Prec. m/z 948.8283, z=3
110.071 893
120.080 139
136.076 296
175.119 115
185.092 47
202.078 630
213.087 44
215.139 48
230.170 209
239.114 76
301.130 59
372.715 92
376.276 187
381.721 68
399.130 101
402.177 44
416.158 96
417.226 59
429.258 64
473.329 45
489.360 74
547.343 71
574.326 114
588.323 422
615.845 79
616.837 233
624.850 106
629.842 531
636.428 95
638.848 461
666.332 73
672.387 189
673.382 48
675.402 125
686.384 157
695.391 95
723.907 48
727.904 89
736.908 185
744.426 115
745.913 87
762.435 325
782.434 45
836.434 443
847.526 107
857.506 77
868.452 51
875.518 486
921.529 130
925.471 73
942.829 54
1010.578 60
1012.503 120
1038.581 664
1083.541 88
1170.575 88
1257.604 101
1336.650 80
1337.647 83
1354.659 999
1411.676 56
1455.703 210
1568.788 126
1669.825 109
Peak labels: 110.071 = H immonium; 120.080 = F immonium; 136.076 = Y immonium; 175.119 = y1; 185.092 = PS internal; 215.139 = TL internal; 230.170 = cleaved tag; 239.114 = HT internal; 301.130 = YH internal; 402.177 = YHT internal; 547.343 = b3; 588.323 = b8^2; 629.842 = b9-18^2; 638.848 = b9^2; 675.402 = b4; 686.384 = b10-18^2; 695.391 = b10^2; 736.908 = b11-18^2; 744.426 = b5-18; 745.913 = b11^2; 762.435 = b5; 847.526 = a6; 857.506 = b6-18; 868.452 = y8; 875.518 = b6; 925.471 = y9; 942.829 = p-18^3; 1012.503 = y10; 1038.581 = b7; 1083.541 = y11; 1170.575 = y12; 1257.604 = y13; 1336.650 = y14-18; 1337.647 = y14-18 13C; 1354.659 = y14; 1455.703 = y15; 1568.788 = y16; 1669.825 = y17
Possible identities:
1. [+229.1629]-FGLQSIYHTLTPSSASGTTVSSFAR	99%
PTMs: a TMT 6/10/11-plex tag on the N-terminus; Elemental formula: C124[13C]4H199N32[15N]O40; Monoisotopic mass: 2843.4657 Da; Mass error: -0.9 ppm; Cleavages seen: 16 of 24

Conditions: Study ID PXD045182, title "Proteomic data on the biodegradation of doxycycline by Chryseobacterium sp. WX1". The sample under study is from Chryseobacterium sp. P567. The sample: strain: WX1; material: cells; time: 24 h; medium: doxycycline degradation medium. Proteolysis was carried out with trypsin. Spectra from Orbitrap Exploris 480, fragmentation method HCD.